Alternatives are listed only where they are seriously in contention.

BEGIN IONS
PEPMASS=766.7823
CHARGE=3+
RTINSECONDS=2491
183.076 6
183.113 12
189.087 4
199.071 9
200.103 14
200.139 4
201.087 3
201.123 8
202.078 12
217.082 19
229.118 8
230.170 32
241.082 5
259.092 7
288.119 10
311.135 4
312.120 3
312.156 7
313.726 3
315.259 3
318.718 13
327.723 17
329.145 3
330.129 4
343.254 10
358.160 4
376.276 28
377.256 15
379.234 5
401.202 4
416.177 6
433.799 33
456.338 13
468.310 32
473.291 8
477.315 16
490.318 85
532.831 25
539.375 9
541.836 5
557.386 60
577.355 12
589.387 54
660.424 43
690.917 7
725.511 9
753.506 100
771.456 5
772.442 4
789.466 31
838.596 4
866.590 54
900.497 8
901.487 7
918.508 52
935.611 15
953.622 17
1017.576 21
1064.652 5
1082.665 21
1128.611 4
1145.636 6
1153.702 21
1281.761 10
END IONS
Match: (tmt)-ILTPVLSEAQVEEAVNK(tmt)
Probability correct: 0.99
Modified residues: a TMT 6/10/11-plex tag on the N-terminus and a TMT 6/10/11-plex tag on K17; Calculated monoisotopic mass: 2297.3248 Da; Precursor error: +0.1 ppm; Bond coverage: 15 of 16; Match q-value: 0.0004; Precursor neutral mass: 2297.325 Da; Peptide ends: one end was not made by the enzyme; Residues whose order the peaks leave open: P4-V5
Peak identities: 376.28 = y1+ | 490.32 = y2+ | 589.39 = y3+ | 660.42 = y4+ | 789.47 = y5+ | 918.51 = y6+ | 1017.58 = y7+ | 1145.64 = y8+ | 343.25 = b1+ | 456.34 = b2+ | 557.39 = b3+ | 753.51 = b5+ | 866.59 = b6+ | 953.62 = b7+ | 1082.67 = b8+ | 1153.70 = b9+ | 1281.76 = b10+ | 473.29 = y2-NH3+ | 771.46 = y5-H2O+ | 772.44 = y5-NH3+ | 900.50 = y6-H2O+ | 901.49 = y6-NH3+ | 1128.61 = y8-NH3+ | 539.38 = b3-H2O+ | 935.61 = b7-H2O+ | 1064.65 = b8-H2O+ | 315.26 = a1+ | 725.51 = a5+ | 838.60 = a6+ | 183.08 = internal EA-H2O | 183.11 = internal LS-H2O | 189.09 = internal SE-CO | 199.07 = internal SE-H2O | 200.10 = internal AQ | 201.09 = internal EA | 201.12 = internal LS | 217.08 = internal SE | 229.12 = internal VE | 241.08 = internal EE-H2O | 259.09 = internal EE | 288.12 = internal SEA | 311.14 = internal EAQ-H2O | 312.12 = internal EEA-H2O | 329.15 = internal EAQ | 330.13 = internal EEA | 358.16 = internal VEE | 401.20 = internal LSEA | 416.18 = internal SEAQ | 230.17 = intact tag

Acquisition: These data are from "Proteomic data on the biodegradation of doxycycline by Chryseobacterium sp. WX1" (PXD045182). Derived from Chryseobacterium sp. P567. Sample details: strain: WX1; material: cells; time: 24 h; medium: doxycycline degradation medium. The digestion used trypsin. Instrument used: Orbitrap Exploris 480. Fragmentation used: HCD.